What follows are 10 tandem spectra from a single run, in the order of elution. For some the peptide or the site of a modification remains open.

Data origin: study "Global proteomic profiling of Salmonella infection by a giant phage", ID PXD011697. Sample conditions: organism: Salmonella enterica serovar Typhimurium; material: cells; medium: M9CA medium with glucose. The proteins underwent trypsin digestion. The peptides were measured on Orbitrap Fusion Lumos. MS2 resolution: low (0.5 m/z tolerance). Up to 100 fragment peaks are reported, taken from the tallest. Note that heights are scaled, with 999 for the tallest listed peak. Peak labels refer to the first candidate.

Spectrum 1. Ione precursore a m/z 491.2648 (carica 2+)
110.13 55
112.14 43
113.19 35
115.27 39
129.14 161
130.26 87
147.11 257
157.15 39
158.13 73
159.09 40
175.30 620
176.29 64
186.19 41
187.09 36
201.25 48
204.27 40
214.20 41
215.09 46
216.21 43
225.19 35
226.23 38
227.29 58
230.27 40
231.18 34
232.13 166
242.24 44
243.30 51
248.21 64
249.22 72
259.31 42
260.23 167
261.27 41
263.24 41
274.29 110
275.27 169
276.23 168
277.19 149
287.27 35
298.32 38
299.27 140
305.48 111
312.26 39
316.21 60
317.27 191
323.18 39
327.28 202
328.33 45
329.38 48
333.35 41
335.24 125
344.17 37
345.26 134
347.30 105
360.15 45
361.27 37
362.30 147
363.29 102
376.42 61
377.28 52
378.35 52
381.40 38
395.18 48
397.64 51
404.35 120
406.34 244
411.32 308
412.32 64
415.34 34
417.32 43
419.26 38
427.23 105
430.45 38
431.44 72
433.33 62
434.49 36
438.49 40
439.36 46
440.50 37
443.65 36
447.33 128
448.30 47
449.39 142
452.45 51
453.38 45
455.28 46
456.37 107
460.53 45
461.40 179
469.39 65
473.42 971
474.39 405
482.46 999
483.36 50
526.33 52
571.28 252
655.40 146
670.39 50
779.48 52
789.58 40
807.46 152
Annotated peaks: no ion series assigned
Potential peptides: unassigned

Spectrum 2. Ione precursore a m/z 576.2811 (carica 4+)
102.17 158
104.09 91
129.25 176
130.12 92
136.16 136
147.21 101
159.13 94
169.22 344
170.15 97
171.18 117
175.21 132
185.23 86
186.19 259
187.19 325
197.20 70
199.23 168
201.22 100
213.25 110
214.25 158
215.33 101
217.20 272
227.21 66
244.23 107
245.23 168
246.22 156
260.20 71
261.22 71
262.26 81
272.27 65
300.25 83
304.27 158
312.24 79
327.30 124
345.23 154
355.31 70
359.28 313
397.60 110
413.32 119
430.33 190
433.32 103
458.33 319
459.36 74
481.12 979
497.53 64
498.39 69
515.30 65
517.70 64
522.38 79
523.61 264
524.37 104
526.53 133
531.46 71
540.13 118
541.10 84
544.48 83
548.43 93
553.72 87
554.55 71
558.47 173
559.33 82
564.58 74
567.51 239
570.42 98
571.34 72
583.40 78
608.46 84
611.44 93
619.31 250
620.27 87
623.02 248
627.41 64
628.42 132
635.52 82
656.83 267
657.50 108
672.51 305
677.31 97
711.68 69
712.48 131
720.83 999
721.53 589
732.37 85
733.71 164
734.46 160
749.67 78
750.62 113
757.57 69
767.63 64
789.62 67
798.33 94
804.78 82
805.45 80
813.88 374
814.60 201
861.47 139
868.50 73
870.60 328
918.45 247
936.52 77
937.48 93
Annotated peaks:
721.53	b13++
458.33	b4+
359.28	b3+
217.20	a2+ or y3++
619.31	y5+
918.45	y8+
430.33	a4+
245.23	b2+
304.27	y2+
861.47	y7+
175.21	y1+
628.42	b6+
433.32	y3+
611.44	b6-NH3+
104.09	imm. M
620.27	y5+ M+1
732.37	y6+
936.52	b9-NH3+
459.36	b4+ M+1
757.57	b7+
227.21	b2-H2O+
Potential peptides:
  IMNVLGEPVDMK(cam)GEIGEEER | about even
  IMNVLGEPVDM(cam)KGEIGEEER | less likely
  IMNVLGEPVD(cam)MKGEIGEEER | less likely
  IMNVLGE(cam)PVDMKGEIGEEER | less likely
These differ only in where the modification sits.

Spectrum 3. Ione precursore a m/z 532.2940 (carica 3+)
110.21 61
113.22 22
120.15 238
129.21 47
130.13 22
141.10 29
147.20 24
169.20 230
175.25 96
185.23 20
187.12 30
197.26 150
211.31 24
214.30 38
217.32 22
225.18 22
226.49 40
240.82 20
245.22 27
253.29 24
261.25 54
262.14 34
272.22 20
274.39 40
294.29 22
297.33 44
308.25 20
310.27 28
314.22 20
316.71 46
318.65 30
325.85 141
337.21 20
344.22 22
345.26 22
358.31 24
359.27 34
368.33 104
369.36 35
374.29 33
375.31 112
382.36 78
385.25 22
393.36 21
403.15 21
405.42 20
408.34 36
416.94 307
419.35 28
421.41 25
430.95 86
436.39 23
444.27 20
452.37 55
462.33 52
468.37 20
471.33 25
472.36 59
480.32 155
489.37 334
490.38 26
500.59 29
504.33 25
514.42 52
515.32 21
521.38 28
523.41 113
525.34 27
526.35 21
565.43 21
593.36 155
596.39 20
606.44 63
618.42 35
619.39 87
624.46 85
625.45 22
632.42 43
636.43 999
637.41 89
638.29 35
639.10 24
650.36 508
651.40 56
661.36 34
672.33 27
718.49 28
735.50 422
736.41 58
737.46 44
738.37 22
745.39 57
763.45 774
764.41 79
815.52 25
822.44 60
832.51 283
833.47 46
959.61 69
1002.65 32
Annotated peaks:
636.43	y5+
763.45	b8+
650.36	b7+
735.50	y6+
489.37	y4+
416.94	y7++
832.51	y7+
120.15	imm. F
480.32	b5+ or b10++
593.36	b6+
325.85	b7++
375.31	y3+
368.33	y6++
175.25	y1+
637.41	y5+ M+1
619.39	y5-NH3+
430.95	b9++
764.41	b8+ M+1
959.61	b10+
110.21	imm. H
736.41	y6+ M+1
651.40	b7+ M+1
462.33	b5-H2O+
833.47	y7+ M+1
1002.65	y9+
141.10	b2+
490.38	y4+ M+1
358.31	y3-NH3+
Potential peptides:
  (+26)-GGTTHLGLPVFNTVR | highly likely
Precursor mass error: -1.6 ppm

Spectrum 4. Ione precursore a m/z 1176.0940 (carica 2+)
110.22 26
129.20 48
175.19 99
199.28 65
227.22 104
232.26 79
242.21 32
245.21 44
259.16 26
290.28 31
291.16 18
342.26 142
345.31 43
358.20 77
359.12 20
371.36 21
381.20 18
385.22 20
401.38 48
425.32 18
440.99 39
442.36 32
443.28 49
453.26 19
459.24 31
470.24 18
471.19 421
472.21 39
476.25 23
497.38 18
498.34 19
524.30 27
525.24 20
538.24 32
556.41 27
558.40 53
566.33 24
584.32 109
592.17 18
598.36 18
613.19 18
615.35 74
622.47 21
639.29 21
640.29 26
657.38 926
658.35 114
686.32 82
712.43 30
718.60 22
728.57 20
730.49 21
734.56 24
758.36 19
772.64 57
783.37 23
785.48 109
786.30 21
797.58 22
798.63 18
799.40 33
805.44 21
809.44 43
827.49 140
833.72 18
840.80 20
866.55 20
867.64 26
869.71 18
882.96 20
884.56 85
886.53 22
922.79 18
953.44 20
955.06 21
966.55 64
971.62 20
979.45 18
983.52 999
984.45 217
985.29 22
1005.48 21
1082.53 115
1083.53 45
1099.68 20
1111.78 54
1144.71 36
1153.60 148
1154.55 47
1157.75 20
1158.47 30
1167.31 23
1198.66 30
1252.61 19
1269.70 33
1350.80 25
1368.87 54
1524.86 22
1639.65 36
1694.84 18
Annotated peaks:
983.52	y9+
657.38	y6+
471.19	b4+
984.45	y9+ M+1
1153.60	y11+
342.26	b3+
827.49	b7+
1082.53	b10-NH3+ or y10+
658.35	y6+ M+1
584.32	b5+
227.22	b2+
175.19	y1+
884.56	b8+
232.26	y2+
199.28	a2+
966.55	y9-NH3+
772.64	y7+
1368.87	b13+
443.28	a4+
1154.55	y11+ M+1
345.31	y3+
809.44	b7-H2O+
472.21	b4+ M+1
799.40	a7+
1269.70	b12+
442.36	y4-NH3+
459.24	y4+
712.43	b6+
1198.66	b11+
556.41	a5+
867.64	b8-NH3+
1350.80	b13-H2O+
566.33	b5-H2O+
734.56	y14++
1167.31	precursor-H2O++
1524.86	y15+
886.53	y8+
971.62	b9+
1694.84	b16+
Potential peptides:
  (+26)-SLDELKDGSQVAVPNDPTNLGR | highly likely
Precursor mass error: -1.3 ppm

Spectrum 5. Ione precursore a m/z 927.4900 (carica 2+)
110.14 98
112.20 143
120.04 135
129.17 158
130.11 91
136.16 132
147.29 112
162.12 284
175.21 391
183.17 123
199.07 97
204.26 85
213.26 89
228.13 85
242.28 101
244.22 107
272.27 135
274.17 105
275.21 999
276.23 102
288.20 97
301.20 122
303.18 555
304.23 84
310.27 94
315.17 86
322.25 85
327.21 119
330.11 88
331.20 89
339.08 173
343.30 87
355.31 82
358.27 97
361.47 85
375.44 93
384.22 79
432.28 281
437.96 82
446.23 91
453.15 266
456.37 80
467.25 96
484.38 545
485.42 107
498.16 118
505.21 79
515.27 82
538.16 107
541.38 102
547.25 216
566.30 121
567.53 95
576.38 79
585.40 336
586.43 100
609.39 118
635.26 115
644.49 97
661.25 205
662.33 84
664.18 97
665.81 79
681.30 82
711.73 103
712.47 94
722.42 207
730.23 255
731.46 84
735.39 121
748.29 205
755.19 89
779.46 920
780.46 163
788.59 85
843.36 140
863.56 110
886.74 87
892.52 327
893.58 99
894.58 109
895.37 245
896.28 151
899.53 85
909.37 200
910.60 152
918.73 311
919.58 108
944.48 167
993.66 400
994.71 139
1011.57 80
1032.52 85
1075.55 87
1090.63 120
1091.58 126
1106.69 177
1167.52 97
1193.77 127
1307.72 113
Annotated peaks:
275.21	a2+
779.46	y7+
303.18	b2+
484.38	y4+
993.66	y9+
175.21	y1+
585.40	y5+
892.52	y8+
918.73	precursor-H2O++
432.28	b3+
730.23	b6-H2O+
547.25	b4+
722.42	y6+
661.25	b5+
748.29	b6+
1106.69	y10+
944.48	b8-H2O+
780.46	y7+ M+1
843.36	b7-H2O+
994.71	y9+ M+1
120.04	imm. F
1193.77	y11+
1307.72	y12+
485.42	y4+ M+1
274.17	y2+
586.43	y5+ M+1
893.58	y8+ M+1
110.14	imm. H
1075.55	b9+
662.33	b5+ M+1
Potential peptides:
  (ac)-IFEDNSLTIGHTPLVR | more likely than not

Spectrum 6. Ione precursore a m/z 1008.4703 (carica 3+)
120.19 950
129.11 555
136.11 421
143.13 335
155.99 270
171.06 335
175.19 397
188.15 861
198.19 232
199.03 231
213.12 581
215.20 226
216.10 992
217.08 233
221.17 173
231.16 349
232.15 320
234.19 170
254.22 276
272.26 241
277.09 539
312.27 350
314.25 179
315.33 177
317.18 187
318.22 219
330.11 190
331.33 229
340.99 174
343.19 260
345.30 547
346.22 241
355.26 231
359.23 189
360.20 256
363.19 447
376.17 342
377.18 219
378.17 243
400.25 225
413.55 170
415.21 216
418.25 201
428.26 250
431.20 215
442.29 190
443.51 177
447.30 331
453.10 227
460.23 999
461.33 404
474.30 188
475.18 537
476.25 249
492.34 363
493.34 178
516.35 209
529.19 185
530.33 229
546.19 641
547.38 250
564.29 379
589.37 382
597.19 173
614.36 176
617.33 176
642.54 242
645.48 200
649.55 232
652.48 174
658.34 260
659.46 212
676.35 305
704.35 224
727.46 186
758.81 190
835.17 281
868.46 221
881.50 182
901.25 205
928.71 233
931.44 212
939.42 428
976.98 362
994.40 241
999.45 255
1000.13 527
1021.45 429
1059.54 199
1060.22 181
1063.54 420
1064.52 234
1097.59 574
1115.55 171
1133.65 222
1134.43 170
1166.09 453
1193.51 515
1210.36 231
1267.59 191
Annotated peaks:
216.10	b2+
120.19	imm. F
188.15	a2+
546.19	y6+
363.19	b3+
136.11	imm. Y
1063.54	y11+
175.19	y1+
492.34	b4+
232.15	y2+
676.35	b6-H2O+
658.34	y7-NH3+
547.38	y6+ M+1
1064.52	y11+ M+1
928.71	y18++
331.33	y3+
1059.54	y20++
529.19	y15+++ or y6-NH3+
Potential peptides:
  NTFETTPDYVLSAYKDN(deam)AAVM(ox)EGSAVGR | more likely than not

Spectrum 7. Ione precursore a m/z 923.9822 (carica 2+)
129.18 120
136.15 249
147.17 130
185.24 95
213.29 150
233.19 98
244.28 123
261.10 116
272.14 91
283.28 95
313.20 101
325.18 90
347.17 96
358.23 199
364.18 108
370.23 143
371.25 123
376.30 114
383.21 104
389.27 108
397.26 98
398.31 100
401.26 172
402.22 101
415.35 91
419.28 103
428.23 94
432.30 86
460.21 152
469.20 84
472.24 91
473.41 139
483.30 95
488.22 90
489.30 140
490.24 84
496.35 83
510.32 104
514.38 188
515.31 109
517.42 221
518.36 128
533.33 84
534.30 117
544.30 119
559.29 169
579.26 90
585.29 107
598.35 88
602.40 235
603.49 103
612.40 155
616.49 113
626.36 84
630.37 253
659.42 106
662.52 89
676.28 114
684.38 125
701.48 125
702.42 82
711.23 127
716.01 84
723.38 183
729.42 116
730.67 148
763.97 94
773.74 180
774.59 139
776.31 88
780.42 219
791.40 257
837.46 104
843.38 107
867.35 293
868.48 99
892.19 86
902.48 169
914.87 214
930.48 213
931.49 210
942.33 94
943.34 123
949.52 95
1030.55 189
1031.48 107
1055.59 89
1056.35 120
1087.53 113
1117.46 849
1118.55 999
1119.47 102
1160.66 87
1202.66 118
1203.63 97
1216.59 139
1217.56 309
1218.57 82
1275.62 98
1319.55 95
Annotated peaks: no ion series assigned
Potential peptides: unknown

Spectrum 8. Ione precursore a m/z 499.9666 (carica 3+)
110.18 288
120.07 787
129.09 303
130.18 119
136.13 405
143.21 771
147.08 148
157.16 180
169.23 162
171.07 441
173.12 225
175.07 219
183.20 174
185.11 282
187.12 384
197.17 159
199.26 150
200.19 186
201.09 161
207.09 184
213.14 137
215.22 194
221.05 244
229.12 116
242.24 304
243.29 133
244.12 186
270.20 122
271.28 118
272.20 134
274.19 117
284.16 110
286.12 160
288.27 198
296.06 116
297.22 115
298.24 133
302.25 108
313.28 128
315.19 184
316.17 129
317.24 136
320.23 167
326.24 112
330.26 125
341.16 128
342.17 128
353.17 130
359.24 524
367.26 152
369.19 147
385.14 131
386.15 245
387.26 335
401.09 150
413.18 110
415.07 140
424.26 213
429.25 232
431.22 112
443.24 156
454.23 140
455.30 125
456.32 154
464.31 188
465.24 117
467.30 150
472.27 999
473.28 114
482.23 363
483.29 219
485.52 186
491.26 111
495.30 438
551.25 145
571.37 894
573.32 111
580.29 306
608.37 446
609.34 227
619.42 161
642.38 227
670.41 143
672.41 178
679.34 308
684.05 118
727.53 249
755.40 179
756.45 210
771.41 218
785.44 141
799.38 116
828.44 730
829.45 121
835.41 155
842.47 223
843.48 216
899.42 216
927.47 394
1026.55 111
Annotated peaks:
472.27	y4+
571.37	y5+
120.07	imm. F
828.44	b7+
359.24	y3+
495.30	b4+
927.47	b8+
727.53	y7+
386.15	b6++
642.38	b5+
175.07	y1+
771.41	b6+
424.26	b3+
288.27	y2+
464.31	b8++
183.20	b1+
670.41	y6+
342.17	y3-NH3+
270.20	y2-H2O+
829.45	b7+ M+1
473.28	y4+ M+1
1026.55	b9+
Potential peptides:
  (+26)-RLQAFEGVVIAIR | more likely than not

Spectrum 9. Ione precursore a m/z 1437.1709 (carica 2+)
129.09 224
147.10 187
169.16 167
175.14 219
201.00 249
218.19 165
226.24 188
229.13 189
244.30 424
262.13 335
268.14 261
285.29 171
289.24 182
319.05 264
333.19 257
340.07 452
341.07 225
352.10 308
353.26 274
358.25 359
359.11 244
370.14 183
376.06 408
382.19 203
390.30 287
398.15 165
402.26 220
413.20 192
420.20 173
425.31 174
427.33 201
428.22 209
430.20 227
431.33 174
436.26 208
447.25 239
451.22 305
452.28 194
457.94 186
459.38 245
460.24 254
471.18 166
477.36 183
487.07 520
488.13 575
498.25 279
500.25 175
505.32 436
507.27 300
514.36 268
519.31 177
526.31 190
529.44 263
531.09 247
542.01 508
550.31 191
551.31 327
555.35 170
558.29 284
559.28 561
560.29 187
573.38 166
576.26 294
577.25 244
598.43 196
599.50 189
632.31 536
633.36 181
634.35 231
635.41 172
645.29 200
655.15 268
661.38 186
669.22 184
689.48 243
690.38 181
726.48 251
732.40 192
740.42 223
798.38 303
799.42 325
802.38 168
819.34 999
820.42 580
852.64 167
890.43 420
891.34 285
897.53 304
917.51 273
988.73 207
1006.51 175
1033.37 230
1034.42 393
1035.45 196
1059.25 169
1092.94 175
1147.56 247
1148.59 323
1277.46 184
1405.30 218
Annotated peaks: no ion series assigned
Potential peptides: unknown

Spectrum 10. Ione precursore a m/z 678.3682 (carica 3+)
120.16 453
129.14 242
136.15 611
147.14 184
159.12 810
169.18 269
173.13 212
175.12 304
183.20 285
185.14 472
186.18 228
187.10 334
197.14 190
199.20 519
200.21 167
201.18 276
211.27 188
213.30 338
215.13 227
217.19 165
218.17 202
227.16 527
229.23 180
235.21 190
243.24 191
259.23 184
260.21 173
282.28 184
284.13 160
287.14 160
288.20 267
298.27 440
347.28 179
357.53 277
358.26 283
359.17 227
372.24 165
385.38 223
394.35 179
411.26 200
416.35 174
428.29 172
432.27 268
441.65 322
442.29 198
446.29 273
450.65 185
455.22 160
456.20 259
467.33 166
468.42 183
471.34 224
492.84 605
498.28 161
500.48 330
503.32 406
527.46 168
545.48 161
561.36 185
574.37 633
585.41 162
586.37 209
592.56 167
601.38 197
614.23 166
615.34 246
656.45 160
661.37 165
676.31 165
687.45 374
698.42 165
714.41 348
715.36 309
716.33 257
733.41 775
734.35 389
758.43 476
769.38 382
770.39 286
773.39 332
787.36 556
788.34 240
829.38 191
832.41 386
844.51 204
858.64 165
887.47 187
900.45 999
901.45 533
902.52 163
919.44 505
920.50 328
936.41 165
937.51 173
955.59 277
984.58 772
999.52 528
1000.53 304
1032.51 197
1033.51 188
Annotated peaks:
159.12	imm. W
984.58	y10+
574.37	y6+
492.84	y10++
758.43	y8+
120.16	imm. F
503.32	y5+
687.45	y7+
175.12	y1+
432.27	y4+
215.13	y2-NH3+
844.51	b8-H2O+
887.47	y9+
428.29	a4+
585.41	b5-H2O+
Potential peptides:
  QTLLFSATWPEAIAAISGR via the M+1 peak | highly likely